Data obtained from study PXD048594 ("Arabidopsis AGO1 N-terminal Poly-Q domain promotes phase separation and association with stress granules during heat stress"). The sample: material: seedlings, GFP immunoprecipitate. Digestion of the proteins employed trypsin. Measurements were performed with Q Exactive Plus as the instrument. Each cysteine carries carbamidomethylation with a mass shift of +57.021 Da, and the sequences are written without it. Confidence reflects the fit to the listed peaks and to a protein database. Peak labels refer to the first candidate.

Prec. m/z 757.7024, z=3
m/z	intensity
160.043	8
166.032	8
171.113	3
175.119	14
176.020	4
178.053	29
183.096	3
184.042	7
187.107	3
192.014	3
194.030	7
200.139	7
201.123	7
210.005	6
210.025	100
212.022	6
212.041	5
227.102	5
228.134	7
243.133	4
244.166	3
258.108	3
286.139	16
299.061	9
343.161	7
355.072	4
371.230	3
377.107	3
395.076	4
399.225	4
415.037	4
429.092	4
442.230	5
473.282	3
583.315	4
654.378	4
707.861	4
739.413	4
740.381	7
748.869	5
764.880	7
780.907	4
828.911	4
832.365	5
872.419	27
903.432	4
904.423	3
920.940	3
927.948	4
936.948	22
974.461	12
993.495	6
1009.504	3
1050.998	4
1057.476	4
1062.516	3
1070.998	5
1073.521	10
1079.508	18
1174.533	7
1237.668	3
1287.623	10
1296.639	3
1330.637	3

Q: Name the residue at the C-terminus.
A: Arginine, R.

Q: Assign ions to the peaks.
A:
y1 +R 175.12
y4 +AIN 473.28
y12^2 707.86
y13^2 +N 764.88
y14^2 +Q 828.91
y15^2 +S 872.42
y16^2 +E 936.95
y17^2 +L 993.50
y18^2 +D 1051.00
y19^2 +G 1079.51
b2 +IG 171.11
b3 +D 286.14
b4 +L 399.23
y6-NH3^2 343.16
y16-H2O^2 927.95
y19-NH3^2 1071.00
a4 371.23

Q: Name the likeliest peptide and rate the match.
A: IGDLESQNQELARDNDAINR
Confidence in the match: 99%
Next best: -
Probably mixed in: NIDVVADNDEAIAR, charge 2, m/z 757.88; its peaks: b2 228.13, b4 442.23, y9 974.46, y10 1073.52, y12 1287.62